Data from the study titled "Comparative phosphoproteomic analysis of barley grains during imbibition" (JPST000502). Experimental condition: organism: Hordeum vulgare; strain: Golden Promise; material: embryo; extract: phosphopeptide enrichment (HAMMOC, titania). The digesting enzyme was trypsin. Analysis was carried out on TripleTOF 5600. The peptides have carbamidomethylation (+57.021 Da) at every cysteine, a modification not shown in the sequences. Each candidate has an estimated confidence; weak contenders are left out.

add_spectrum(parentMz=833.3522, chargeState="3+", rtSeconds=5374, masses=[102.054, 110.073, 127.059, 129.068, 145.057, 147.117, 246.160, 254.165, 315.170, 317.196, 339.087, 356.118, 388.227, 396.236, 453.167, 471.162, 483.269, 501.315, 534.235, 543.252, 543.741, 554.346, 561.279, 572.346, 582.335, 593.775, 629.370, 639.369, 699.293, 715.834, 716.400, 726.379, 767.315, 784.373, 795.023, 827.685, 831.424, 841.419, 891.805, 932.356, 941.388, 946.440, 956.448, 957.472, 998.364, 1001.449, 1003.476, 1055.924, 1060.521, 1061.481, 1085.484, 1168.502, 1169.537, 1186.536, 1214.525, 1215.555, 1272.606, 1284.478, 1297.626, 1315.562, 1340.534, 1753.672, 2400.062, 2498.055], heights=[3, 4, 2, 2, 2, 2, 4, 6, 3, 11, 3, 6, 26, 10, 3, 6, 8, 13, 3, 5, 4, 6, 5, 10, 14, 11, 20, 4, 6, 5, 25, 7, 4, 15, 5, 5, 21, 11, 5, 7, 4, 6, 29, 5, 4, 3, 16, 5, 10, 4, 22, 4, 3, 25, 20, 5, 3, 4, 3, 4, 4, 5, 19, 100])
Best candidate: RPAASVGSDDEEGS(ph)GGDDSGAIAAAR 99%
Molecular formula: C94H153N32O46P
Cleavages seen: 21 of 25
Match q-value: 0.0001
Order not shown by the fragments: R1-P2, G13-S14, A25-R26
Labelled peaks: {"y2": 246.160, "y3": 317.196, "y4": 388.227, "y5": 501.315, "y6": 572.346, "y7": 629.370, "y8": 716.400, "y9": 831.424, "y10": 946.440, "y11": 1003.476, "y12": 1060.521, "b2": 254.165, "b4": 396.236, "b5": 483.269, "b6": 582.335, "b7": 639.369, "b8": 726.379, "b9": 841.419, "b10": 956.448, "b11": 1085.484, "b11²⁺": 543.252, "b12": 1214.525, "b22²⁺": 1055.924, "y14-H3PO4": 1186.536, "y14-H3PO4²⁺": 593.775, "y15-H3PO4": 1315.562, "b11-H2O²⁺": 534.235, "b15-H3PO4²⁺": 699.293, "precursor-NH3³⁺": 827.685, "precursor": 2498.055, "int. GA": 129.068, "imm(E)": 102.054}